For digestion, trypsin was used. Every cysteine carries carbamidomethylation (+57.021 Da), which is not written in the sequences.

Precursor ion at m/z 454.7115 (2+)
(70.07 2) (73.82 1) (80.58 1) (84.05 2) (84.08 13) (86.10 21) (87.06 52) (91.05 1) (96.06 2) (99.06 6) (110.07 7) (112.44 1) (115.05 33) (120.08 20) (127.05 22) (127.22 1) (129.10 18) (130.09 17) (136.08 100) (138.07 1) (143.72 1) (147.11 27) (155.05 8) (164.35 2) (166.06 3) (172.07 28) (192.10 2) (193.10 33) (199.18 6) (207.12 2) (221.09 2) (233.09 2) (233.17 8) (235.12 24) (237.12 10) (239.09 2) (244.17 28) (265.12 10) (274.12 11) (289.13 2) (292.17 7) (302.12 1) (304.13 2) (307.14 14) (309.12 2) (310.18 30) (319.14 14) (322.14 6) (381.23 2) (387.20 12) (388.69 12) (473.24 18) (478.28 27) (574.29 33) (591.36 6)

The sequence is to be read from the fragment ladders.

The neutral mass is 907.408 Da for the 2+ precursor at m/z 454.7115.

y ladder as read from the C-terminus, with water plus a proton (19.018) as the base:
y1 147.11: +128.09 = K
y2 310.18: +163.07 = Y
y3 473.24: +163.06 = Y
y4 574.29: +101.05 = T
Gap from the last y ion to MH+: 334.13 = residues not identified by this step

b ladder, read from the N-terminal end, beginning with a proton (1.007):
b? 115.05: +114.04 = perhaps N, or G + G
b? 172.07: +57.02 = G

Across the two ladders, b 172.07 to the complement of y 574.29: 163.06 = Y

These steps get as far as <gap 114.04>GYTYYK, leaving the gaps open.

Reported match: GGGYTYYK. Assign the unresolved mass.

GG weighs 114.043, for the gap of 114.04.
Calculated mass 907.408 Da; observed 907.408 Da.

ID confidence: high
Peak identities: 136.08 -> Y immonium | 87.06 -> a2 | 193.10 -> internal-GY-28 | 115.05 -> b2 | 574.29 -> y4 | 310.18 -> y2 | 172.07 -> b3 | 147.11 -> y1 | 129.10 -> y1-18 | 473.24 -> y3 | 130.09 -> y1-17 | 84.08 -> K-17 immonium | 388.69 -> y6-18^2 | 265.12 -> internal-YT | 237.12 -> internal-YT-28 | 292.17 -> y2-18 | 322.14 -> internal-GYT | 221.09 -> internal-GY | 304.13 -> internal-GYT-18
Likely interfering peptide: GNFIPHPK, 2+, precursor 455.25. Ions: 244.17 -> y2 | 319.14 -> b3 | 381.23 -> y3 | 478.28 -> y4 | 591.36 -> y5